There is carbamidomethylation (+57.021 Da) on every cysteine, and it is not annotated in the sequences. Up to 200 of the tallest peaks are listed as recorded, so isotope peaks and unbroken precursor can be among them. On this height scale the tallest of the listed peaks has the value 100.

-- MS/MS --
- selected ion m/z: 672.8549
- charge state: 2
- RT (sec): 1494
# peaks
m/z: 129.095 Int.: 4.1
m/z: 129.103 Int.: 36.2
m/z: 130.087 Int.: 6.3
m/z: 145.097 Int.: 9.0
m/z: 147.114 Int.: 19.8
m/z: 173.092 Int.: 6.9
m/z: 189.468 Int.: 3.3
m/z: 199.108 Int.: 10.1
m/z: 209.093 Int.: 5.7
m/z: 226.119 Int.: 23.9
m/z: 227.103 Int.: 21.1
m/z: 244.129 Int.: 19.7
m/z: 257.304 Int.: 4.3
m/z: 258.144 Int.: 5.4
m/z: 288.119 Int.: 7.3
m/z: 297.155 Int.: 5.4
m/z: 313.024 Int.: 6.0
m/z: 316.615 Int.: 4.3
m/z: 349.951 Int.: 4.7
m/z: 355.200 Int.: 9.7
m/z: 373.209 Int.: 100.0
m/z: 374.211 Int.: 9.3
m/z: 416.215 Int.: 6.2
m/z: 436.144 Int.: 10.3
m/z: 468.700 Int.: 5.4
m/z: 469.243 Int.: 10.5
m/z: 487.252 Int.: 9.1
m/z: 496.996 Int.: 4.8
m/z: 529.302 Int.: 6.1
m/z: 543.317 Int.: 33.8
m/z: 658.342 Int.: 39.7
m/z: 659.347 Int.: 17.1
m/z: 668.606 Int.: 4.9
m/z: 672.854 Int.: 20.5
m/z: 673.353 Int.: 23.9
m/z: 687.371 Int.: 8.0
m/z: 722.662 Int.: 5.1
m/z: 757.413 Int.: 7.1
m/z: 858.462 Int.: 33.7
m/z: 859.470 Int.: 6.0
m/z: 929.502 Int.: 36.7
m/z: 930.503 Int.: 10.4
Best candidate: TADKATVN(+0.98)GLPEK
Probability: 0.99
Formula: C57H97N15O22 | Error: +1.5 ppm | Share of listed intensity explained: 86% | Bonds covered: 9 of 12 | Neutral mass: 1343.695 Da
Ion assignments: 147.114 = y1, 373.209 = y3, 543.317 = y5, 658.342 = y6, 757.413 = y7, 858.462 = y8, 929.502 = y9, 529.302 = y10++, 173.092 = b2, 288.119 = b3, 416.215 = b4, 487.252 = b5, 687.371 = b7, 129.103 = y1-H2O, 130.087 = y1-NH3, 258.144 = y2-H2O, 355.200 = y3-H2O, 469.243 = b5-H2O, 145.097 = a2, 672.854 = prec++, 199.108 = internal-PE-CO, 209.093 = internal-PE-H2O, 227.103 = internal-PE, 244.129 = internal-DK, 374.211 = y3 M+1, 659.347 = y6 M+1, 673.353 = prec++ M+1, 859.470 = y8 M+1, 930.503 = y9 M+1

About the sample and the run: Taxon: Homo sapiens. Digestion of the proteins employed trypsin. These are HCD spectra.